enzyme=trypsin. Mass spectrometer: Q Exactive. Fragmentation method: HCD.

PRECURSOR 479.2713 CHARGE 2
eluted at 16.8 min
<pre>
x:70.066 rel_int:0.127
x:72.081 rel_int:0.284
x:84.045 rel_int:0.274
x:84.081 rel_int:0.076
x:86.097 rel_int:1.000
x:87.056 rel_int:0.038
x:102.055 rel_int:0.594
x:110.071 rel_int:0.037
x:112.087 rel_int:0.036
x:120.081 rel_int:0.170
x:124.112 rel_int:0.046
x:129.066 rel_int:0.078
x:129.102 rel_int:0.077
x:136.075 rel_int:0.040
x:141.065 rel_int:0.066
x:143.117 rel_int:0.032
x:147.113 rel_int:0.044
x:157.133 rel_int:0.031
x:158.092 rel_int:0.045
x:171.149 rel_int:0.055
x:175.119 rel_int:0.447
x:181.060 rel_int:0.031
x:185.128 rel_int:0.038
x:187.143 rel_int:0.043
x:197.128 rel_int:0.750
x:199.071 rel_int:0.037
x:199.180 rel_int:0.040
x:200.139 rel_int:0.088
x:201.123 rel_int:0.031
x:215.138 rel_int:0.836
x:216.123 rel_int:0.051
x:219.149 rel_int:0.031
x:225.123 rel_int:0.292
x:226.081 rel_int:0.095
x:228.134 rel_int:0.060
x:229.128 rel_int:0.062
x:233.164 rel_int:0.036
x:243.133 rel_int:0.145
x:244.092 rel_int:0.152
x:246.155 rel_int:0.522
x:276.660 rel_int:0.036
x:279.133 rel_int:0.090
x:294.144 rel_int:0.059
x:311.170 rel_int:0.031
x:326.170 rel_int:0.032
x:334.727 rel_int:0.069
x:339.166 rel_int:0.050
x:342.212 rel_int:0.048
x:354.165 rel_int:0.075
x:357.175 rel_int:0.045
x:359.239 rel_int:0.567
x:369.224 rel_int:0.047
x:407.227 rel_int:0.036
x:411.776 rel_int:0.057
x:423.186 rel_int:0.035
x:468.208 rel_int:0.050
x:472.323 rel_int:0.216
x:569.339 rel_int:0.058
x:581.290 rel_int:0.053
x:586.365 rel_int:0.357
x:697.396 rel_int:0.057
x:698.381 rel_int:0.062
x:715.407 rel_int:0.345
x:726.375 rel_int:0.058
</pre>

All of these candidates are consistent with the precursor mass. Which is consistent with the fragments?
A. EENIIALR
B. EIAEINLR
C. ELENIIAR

ELENIIAR (C). How many b and y ions does each candidate match? 3 for A, 3 for B and 7 for C.

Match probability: 0.99
Annotated peaks: 84.045 E-H2O immonium, 86.097 L/I immonium, 87.056 N immonium, 102.055 a1, 112.087 R-NH3 immonium, 157.133 int IA-CO, 158.092 y1-NH3, 175.119 y1, 185.128 int IA, 200.139 int NI-CO, 215.138 a2, 225.123 b2-H2O, 226.081 int EN-H2O, 228.134 int NI, 229.128 y2-NH3, 243.133 b2, 244.092 int EN, 246.155 y2, 339.166 int LEN-H2O, 342.212 y3-NH3, 354.165 b3-H2O, 357.175 int LEN, 359.239 y3, 468.208 b4-H2O, 472.323 y4, 569.339 y5-NH3, 581.290 b5-H2O, 586.365 y5, 697.396 y6-H2O, 698.381 y6-NH3, 715.407 y6